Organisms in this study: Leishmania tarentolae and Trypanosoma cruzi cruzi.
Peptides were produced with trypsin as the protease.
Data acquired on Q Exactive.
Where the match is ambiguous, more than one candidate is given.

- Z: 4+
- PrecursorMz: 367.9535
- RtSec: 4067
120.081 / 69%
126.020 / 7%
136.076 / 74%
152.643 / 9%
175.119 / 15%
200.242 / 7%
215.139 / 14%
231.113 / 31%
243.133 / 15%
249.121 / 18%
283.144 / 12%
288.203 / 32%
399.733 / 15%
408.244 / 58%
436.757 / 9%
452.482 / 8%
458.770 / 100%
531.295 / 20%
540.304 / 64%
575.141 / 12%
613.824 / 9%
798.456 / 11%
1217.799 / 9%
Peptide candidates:
1. IEFYTGGKRELR | very high, 99%
Modified residues: none
Chemical formula: C66H105N19O19
Theoretical neutral mass: 1467.7834 Da
Error: +1.0 ppm
Explained intensity: 79%
Bond coverage: 6 of 11
Order not shown by the fragments: I1-E2, G6-E10
Marked peaks:
120.081	imm. F
136.076	imm. Y
175.119	y1
215.139	a2
243.133	b2
288.203	y2
399.733	y7-NH3(2+)
408.244	y7(2+)
458.770	y8(2+)
531.295	y9-H2O(2+)
540.304	y9(2+)
798.456	y7-NH3